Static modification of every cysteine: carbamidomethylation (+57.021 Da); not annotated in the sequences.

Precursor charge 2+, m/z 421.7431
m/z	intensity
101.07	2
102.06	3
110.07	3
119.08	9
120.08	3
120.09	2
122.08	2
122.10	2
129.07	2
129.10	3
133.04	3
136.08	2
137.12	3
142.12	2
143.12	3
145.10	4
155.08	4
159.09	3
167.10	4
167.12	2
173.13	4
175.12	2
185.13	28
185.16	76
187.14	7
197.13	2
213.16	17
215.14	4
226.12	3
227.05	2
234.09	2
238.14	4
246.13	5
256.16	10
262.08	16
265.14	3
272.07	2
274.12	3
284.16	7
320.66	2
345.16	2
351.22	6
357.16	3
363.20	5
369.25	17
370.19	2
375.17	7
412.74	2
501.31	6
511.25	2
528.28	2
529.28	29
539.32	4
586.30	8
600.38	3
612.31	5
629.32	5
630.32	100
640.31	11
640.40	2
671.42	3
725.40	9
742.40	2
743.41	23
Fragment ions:
y1	185.13
y2	256.16
y3	369.25
y4	529.28
y4 2+	265.14
y5	630.32
y6	743.41
b2	213.16
y1-H2O	167.12
y6-H2O	725.40
y6-H2O 2+	363.20
a2	185.16
precursor-H2O 2+	412.74
internal-LT-CO	187.14
internal-LT-H2O	197.13
internal-LT	215.14
internal-TC-CO	234.09
internal-CL-CO	246.13
internal-TC	262.08
internal-CL	274.12
internal-CLA	345.16
internal-LTC-H2O	357.16
internal-LTC	375.17
imm. C(cam)	133.04
Plausible peptides:
* VLTCLAR[Label:13C(6)15N(4)] 0.99
Modified residues: a heavy SILAC label on R7 | Calculated mass: 841.4719 Da | Error: -0.3 ppm | Bond coverage: 6 of 6 | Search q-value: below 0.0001 | Protein match: DNA-directed RNA polymerase I subunit RPA1 (POLR1A, O95602) | Taxon: Homo sapiens | Neutral mass: 841.472 Da | Residues the ladder does not order: none

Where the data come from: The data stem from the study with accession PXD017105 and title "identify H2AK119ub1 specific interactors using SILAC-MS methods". The sample under study is from Homo sapiens. SILAC-labelled 293T nuclear extract; pull-down with biotinylated H2A or H2AK119ub1 mononucleosomes on streptavidin beads; light and heavy eluates combined, in-gel digested; nano-LC-MS/MS on Easy nLC 1000 with Q Exactive. Proteolytic enzyme: trypsin. Recorded with HCD fragmentation (instrument: Q Exactive).